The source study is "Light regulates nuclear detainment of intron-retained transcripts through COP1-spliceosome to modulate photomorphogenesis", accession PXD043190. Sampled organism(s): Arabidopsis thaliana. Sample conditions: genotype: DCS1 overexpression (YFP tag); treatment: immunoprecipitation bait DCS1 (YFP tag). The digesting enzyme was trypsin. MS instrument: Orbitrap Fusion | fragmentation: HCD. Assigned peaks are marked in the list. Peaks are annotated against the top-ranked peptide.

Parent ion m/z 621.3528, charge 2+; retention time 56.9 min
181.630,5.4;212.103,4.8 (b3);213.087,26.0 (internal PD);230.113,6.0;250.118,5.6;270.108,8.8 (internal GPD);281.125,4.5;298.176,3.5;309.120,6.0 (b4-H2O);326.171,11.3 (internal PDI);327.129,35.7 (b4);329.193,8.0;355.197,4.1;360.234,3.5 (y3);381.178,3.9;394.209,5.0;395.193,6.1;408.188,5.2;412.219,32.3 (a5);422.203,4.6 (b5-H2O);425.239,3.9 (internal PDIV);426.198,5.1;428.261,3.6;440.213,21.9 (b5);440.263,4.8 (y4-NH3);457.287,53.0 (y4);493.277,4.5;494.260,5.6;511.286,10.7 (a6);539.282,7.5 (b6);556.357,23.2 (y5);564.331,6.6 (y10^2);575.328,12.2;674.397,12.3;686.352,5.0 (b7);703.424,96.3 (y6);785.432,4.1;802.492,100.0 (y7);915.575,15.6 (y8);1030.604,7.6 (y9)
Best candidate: GGPDIVFVPGRK - confident
Elemental formula: C57H92N16O15
Bonds covered: 8 of 11
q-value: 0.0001
Neutral mass: 1240.691 Da
Termini: one end was not made by the enzyme
Order not shown by the fragments: G10-K12